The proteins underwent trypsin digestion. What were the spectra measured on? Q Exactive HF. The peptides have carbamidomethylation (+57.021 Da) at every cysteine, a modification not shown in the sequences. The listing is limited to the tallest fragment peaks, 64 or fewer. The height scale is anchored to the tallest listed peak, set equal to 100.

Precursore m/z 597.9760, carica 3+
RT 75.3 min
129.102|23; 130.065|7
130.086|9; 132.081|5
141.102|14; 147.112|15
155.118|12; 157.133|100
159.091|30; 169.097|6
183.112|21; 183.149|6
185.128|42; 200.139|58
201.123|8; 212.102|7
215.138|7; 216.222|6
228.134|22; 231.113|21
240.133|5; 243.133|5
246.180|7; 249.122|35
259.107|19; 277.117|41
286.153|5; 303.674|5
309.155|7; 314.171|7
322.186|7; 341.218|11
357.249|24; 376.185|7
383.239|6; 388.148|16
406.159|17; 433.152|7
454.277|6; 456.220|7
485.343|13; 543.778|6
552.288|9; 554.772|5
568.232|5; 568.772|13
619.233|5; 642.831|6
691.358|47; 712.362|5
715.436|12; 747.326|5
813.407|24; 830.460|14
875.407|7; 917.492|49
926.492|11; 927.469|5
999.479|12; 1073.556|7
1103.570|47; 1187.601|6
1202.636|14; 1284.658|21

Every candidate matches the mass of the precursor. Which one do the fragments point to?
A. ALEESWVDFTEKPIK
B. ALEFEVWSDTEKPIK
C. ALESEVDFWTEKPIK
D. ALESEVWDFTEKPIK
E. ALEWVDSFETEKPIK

ALEFEVWSDTEKPIK, choice B.

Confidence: near certain
Peak labels: 147.112 -> y1; 357.249 -> y3; 485.343 -> y4; 715.436 -> y6; 830.460 -> y7; 917.492 -> y8; 1103.570 -> y9; 552.288 -> y9^2; 1202.636 -> y10; 185.128 -> b2; 314.171 -> b3; 129.102 -> y1-H2O; 130.086 -> y1-NH3; 543.778 -> y9-NH3^2; 157.133 -> a2; 376.185 -> int FEV; 388.148 -> int EFE-H2O; 406.159 -> int EFE; 433.152 -> int SDTE; 159.091 -> imm. W